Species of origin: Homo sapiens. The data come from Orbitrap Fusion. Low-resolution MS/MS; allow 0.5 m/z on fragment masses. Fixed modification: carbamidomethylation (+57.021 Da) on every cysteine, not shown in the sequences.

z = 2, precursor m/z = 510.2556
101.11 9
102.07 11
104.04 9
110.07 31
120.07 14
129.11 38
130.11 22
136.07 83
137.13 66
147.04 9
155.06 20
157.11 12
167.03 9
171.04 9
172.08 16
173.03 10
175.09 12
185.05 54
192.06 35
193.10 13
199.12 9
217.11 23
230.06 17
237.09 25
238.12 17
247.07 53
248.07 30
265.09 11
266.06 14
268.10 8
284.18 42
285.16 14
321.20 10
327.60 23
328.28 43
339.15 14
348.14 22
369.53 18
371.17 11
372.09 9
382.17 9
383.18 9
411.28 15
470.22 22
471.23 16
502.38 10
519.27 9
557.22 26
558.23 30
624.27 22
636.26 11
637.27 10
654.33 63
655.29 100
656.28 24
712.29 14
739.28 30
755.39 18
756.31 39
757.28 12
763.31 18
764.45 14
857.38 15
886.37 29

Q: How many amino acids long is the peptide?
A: The peptide is 9 residues long.

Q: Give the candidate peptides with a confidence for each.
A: {"YTTPSGEVR[Label:13C(6)15N(4)]": "99%"}

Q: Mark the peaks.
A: y(6) 654.33 | y(1) 185.05 | b(2)-H2O 247.07 | y(2) 284.18 | y(5) 557.22 | a(2) 237.09 | y(6) 2+ 327.60 | b(3)-H2O 348.14 | y(4) 470.22 | y(7) 755.39 | y(6)-H2O 636.26 | b(2) 265.09

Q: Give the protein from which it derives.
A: Puromycin-sensitive aminopeptidase-like protein (NPEPPSL1, A6NEC2), residues 164 to 172; it is shared, with other genes numbering 1.

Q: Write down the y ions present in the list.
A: y1, y2, y4, y5, y6 and y7.

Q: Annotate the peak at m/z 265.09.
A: The peak at m/z 265.09 comes from b(2), that is, the first 2 residues (YT), charge 1+.